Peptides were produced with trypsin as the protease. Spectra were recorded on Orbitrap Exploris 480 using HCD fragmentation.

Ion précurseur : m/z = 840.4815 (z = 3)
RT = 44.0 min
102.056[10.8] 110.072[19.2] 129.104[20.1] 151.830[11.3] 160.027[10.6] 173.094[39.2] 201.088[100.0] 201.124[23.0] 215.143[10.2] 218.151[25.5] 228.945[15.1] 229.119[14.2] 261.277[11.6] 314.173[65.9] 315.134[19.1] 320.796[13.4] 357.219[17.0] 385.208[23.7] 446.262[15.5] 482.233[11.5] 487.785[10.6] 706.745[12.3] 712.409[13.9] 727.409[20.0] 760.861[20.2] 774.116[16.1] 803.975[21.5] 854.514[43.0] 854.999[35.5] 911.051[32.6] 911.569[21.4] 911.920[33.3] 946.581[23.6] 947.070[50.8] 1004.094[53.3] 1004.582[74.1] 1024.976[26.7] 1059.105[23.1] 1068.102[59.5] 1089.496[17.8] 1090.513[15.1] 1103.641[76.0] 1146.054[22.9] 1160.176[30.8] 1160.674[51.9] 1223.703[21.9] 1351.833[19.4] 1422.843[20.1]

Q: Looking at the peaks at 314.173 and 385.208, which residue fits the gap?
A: The difference is 71.035, which corresponds to alanine (A), residue mass 71.037.

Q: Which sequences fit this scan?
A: AELAQDAITALAKTHEALILLDAK [0.99]

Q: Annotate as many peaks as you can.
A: 102.06 immonium E | 110.07 immonium H | 129.10 y1-H2O+ | 173.09 a2+ | 201.09 b2+ | 201.12 y2-NH3+ | 218.15 y2+ | 229.12 internal LD | 314.17 b3+ | 315.13 internal AQD | 385.21 b4+ | 446.26 y4+ | 803.98 y15++ | 854.51 y16++ | 911.05 y17++ | 946.58 y18++ | 1004.09 y19++ | 1059.11 y20-H2O++ | 1068.10 y20++ | 1103.64 y21++ | 1160.18 y22++ | 1160.67 y22++ M+1 | 1223.70 y11+ | 1422.84 y13+

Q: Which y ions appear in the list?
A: y2, y4, y11, y13, y15, y16, y17, y18, y19, y20, y21 and y22.